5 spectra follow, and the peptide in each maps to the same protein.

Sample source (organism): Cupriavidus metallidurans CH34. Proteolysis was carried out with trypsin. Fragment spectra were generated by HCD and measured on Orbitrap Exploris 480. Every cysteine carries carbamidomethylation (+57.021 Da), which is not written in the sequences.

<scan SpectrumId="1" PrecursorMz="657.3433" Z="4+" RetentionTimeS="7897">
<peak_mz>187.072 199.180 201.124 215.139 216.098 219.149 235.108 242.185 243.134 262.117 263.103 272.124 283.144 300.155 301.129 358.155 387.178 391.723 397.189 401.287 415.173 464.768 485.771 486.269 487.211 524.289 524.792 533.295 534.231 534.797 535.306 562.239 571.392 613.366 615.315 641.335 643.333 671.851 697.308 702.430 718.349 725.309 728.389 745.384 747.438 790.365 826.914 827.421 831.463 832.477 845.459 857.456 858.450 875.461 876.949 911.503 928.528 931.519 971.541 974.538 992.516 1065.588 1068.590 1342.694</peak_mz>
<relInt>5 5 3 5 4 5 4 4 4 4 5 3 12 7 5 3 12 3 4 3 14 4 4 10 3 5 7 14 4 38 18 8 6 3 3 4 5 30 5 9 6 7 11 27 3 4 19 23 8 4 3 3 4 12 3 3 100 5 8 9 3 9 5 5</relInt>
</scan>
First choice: LKSQGVDFVYFGGYHPEMGLLLR
Match confidence: 99%
Peak identities:
* 216.10 = internal-SQ
* 235.11 = internal-DF-CO
* 242.19 = b2
* 262.12 = internal-FGG
* 263.10 = internal-DF
* 272.12 = internal-GVD
* 301.13 = internal-YH
* 401.29 = y3
* 415.17 = internal-GGYH
* 464.77 = y8++
* 524.29 = y9-H2O++
* 524.79 = y9-H2O++ isotope
* 533.30 = y9++
* 571.39 = y5
* 613.37 = b6
* 641.34 = internal-PEMGLL
* 643.33 = y11++
* 671.85 = y12++
* 702.43 = y6
* 728.39 = b7
* 745.38 = y13++
* 826.91 = y14++
* 827.42 = y14++ isotope
* 857.46 = b8-H2O
* 875.46 = b8
* 911.50 = y8-NH3
* 928.53 = y8
* 974.54 = b9
* 1065.59 = y9
* 1342.69 = y12

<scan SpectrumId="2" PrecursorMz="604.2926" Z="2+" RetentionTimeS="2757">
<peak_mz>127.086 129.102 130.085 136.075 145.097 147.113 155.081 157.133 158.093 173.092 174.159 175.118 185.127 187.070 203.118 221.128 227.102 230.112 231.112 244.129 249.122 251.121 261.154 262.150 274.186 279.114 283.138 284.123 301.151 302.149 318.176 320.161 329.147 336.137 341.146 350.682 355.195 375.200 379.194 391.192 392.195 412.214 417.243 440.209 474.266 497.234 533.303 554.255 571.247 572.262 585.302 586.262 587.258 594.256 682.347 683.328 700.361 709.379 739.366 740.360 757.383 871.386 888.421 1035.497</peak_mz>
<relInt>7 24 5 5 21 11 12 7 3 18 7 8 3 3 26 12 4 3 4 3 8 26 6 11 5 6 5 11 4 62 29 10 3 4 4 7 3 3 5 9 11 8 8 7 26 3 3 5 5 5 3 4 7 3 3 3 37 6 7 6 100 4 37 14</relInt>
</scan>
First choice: ATFMGPEGVGNK
Match confidence: 99%
Peak identities:
* 129.10 = y1-H2O
* 130.09 = y1-NH3
* 145.10 = a2
* 147.11 = y1
* 155.08 = b2-H2O
* 173.09 = b2
* 187.07 = internal-EG
* 221.13 = internal-TF-CO
* 227.10 = internal-PE
* 231.11 = internal-TF-H2O
* 244.13 = y2-NH3
* 249.12 = internal-TF
* 251.12 = internal-FM-CO
* 261.15 = y2
* 279.11 = internal-FM
* 284.12 = internal-GPE
* 301.15 = y3-NH3
* 302.15 = b3-H2O
* 318.18 = y3
* 320.16 = b3
* 336.14 = internal-FMG
* 341.15 = internal-GPEG
* 350.68 = y7++
* 379.19 = y8++
* 417.24 = y4
* 474.27 = y5
* 554.26 = internal-PEGVGN
* 585.30 = y6-H2O
* 587.26 = b6-H2O
* 682.35 = y7-H2O
* 683.33 = y7-NH3
* 700.36 = y7
* 739.37 = y8-H2O
* 740.36 = y8-NH3
* 757.38 = y8
* 871.39 = y9-NH3
* 888.42 = y9
* 1035.50 = y10

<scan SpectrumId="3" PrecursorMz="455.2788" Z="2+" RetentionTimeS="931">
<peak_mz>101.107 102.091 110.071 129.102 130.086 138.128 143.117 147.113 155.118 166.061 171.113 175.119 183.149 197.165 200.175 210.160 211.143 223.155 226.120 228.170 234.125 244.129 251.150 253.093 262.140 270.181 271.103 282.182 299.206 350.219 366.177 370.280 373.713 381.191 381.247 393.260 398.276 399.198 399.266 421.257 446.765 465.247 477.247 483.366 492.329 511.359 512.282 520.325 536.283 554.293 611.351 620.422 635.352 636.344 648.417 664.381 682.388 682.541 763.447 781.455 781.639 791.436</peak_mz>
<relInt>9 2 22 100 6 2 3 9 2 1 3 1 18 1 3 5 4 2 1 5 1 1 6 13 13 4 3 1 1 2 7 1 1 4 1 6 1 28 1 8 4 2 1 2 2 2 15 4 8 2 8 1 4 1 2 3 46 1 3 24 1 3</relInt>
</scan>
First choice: KVAVLHDK
Match confidence: 99%
Peak identities:
* 101.11 = a1
* 110.07 = H immonium
* 129.10 = y1-H2O
* 130.09 = y1-NH3
* 143.12 = internal-VA-CO
* 147.11 = y1
* 171.11 = internal-VA
* 200.18 = a2
* 210.16 = b2-H2O
* 211.14 = b2-NH3
* 223.16 = internal-LH-CO
* 228.17 = b2
* 244.13 = y2-H2O
* 251.15 = internal-LH
* 253.09 = internal-HD
* 262.14 = y2
* 270.18 = internal-VAV
* 282.18 = b3-NH3
* 299.21 = b3
* 350.22 = internal-VLH
* 366.18 = internal-LHD
* 370.28 = a4
* 373.71 = b7-NH3++
* 381.19 = y3-H2O
* 381.25 = b4-NH3
* 398.28 = b4
* 399.20 = y3
* 421.26 = internal-AVLH
* 446.77 = prec-NH3++
* 465.25 = internal-VLHD
* 483.37 = a5
* 511.36 = b5
* 512.28 = y4
* 611.35 = y5
* 620.42 = a6
* 648.42 = b6
* 664.38 = y6-H2O
* 682.39 = y6
* 763.45 = b7
* 781.46 = y7

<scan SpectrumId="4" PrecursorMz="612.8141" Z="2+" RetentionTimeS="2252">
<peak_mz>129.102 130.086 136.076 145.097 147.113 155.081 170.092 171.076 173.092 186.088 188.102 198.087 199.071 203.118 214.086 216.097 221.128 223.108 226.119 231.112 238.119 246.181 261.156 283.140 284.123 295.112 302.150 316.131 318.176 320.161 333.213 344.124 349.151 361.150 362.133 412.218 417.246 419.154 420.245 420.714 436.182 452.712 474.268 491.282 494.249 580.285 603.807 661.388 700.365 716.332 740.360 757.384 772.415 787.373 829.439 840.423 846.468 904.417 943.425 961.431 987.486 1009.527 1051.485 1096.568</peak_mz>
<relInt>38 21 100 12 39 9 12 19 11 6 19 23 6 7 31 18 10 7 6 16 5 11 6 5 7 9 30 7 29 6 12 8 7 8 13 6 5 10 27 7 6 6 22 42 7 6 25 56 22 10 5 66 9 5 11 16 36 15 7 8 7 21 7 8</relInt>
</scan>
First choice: QSYGQGIASSVK
Match confidence: 99%
Peak identities:
* 129.10 = y1-H2O
* 130.09 = y1-NH3
* 136.08 = Y immonium
* 147.11 = y1
* 186.09 = internal-GQ
* 188.10 = a2
* 198.09 = b2-H2O
* 199.07 = b2-NH3
* 216.10 = b2
* 246.18 = y2
* 333.21 = y3
* 349.15 = internal-YGQ
* 361.15 = b3-H2O
* 362.13 = b3-NH3
* 419.15 = b4-NH3
* 420.25 = y4
* 436.18 = b4
* 491.28 = y5
* 603.81 = prec-H2O++
* 661.39 = y7
* 716.33 = b7-H2O
* 772.42 = y8-NH3
* 787.37 = b8-H2O
* 829.44 = y9-NH3
* 846.47 = y9
* 961.43 = b10-H2O
* 1009.53 = y10
* 1096.57 = y11
Probable second peptide in the scan: ATFM[Oxidation]GPEGVGNK [z=2] - b2 173.09, y2 261.16, y3 318.18, b3 320.16, y4 417.25, y5 474.27, y7 700.37, y8 757.38, y9 904.42, y10 1051.49

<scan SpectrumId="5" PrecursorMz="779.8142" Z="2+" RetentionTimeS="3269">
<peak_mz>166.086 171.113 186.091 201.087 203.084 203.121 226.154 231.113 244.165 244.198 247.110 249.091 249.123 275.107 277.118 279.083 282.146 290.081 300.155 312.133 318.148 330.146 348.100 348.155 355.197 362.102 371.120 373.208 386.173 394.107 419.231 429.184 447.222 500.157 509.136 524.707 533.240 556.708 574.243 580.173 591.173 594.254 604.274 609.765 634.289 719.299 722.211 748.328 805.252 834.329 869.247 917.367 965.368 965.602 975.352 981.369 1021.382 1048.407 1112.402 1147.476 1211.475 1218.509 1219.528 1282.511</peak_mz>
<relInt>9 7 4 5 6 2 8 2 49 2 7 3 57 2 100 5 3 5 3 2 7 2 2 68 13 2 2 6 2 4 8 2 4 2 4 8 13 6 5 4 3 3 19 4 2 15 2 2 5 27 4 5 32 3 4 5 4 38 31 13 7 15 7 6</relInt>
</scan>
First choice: FEAVM[Oxidation]MDDACEPK
Match confidence: 90%
Other candidates: FEAVMM[Oxidation]DDACEPK [5%]
The doubt is over which residue is modified.
Peak identities (best match):
* 171.11 = internal-AV
* 201.09 = internal-EA
* 226.15 = y2-H2O
* 244.17 = y2
* 247.11 = internal-VM[Oxidation]
* 249.12 = a2
* 277.12 = b2
* 279.08 = internal-M[Oxidation]M
* 282.15 = internal-EAV-H2O
* 290.08 = internal-CE
* 300.16 = internal-EAV
* 318.15 = internal-AVM[Oxidation]
* 330.15 = b3-H2O
* 348.16 = b3
* 355.20 = y3-H2O
* 362.10 = internal-MDD
* 373.21 = y3
* 394.11 = internal-M[Oxidation]MD
* 419.23 = a4
* 447.22 = b4
* 509.14 = internal-M[Oxidation]MDD
* 524.71 = y9-CH4SO++
* 533.24 = y4
* 556.71 = y9++
* 594.25 = b5
* 604.27 = y5
* 719.30 = y6
* 834.33 = y7
* 965.37 = y8
* 1048.41 = y9-CH4SO
* 1112.40 = y9
* 1147.48 = y10-CH4SO
* 1211.48 = y10
* 1218.51 = y11-CH4SO
* 1282.51 = y11

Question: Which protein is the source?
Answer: Leucine/isoleucine/valine transporter subunit, periplasmic-binding component of ABC superfamily (livK1, Q1LKG9).

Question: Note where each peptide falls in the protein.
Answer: FEAVMMDDACEPK (72-84), KVAVLHDK (169-176), QSYGQGIASSVK (177-188), LKSQGVDFVYFGGYHPEMGLLLR (218-240), ATFMGPEGVGNK (249-260).

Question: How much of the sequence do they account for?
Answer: Covered residues: 68/375 (18%).